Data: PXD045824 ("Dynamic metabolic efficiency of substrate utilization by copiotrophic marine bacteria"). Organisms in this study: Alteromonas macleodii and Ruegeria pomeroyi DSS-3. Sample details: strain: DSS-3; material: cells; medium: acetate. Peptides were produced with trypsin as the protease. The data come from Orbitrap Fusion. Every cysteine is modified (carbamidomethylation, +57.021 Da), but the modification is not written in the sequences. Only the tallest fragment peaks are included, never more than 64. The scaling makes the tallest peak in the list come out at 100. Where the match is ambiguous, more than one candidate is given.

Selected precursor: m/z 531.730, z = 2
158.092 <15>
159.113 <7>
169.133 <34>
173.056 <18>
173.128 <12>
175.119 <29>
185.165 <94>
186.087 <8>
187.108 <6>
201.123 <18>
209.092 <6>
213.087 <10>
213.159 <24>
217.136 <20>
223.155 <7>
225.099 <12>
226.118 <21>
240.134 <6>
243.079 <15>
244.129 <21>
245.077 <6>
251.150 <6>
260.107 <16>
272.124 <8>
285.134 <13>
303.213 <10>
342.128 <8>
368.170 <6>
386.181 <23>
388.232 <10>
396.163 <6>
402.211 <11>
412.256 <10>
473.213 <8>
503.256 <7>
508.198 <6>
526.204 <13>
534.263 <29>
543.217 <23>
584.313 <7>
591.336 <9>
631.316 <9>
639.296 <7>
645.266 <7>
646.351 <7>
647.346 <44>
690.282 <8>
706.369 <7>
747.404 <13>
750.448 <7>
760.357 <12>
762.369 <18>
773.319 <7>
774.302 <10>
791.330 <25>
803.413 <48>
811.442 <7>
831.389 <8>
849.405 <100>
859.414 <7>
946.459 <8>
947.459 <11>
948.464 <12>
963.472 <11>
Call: DGVTFHSGNE (confidence 80%) / other (confidence 20%)
Neutral mass: 1061.445 Da
Fragment ions:
b2	173.056
a3	244.129
y2-17	245.077
b3	272.124
y5	543.217
y6	690.282
y7-18	773.319
y7-17	774.302
y7	791.330